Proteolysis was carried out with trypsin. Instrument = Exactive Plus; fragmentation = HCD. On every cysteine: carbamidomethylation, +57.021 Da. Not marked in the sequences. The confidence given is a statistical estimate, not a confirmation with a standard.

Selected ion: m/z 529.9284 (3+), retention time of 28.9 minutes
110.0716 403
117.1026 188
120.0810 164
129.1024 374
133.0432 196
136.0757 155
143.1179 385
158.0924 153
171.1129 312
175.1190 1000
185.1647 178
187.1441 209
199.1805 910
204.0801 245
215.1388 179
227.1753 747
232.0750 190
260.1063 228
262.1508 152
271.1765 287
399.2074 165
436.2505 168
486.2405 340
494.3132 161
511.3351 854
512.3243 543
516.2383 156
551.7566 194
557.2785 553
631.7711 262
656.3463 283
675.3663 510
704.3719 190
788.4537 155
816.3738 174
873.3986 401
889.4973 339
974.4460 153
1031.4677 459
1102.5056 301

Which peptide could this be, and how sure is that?
ILVCAGTGCVASHSR (very strong, 99%)

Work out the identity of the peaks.
110.07 -> immonium H; 133.04 -> immonium C(cam); 143.12 -> VA-CO internal; 158.09 -> y1-NH3; 171.11 -> VA internal; 175.12 -> y1; 199.18 -> a2; 204.08 -> CA-CO internal; 227.18 -> b2; 232.08 -> CA internal; 260.11 -> VC internal; 262.15 -> y2; 399.21 -> y3; 486.24 -> y4; 516.24 -> y10 2+; 551.76 -> y11 2+; 557.28 -> y5; 631.77 -> y12 2+; 656.35 -> y6; 816.37 -> y7; 873.40 -> y8; 974.45 -> y9; 1031.47 -> y10; 1102.51 -> y11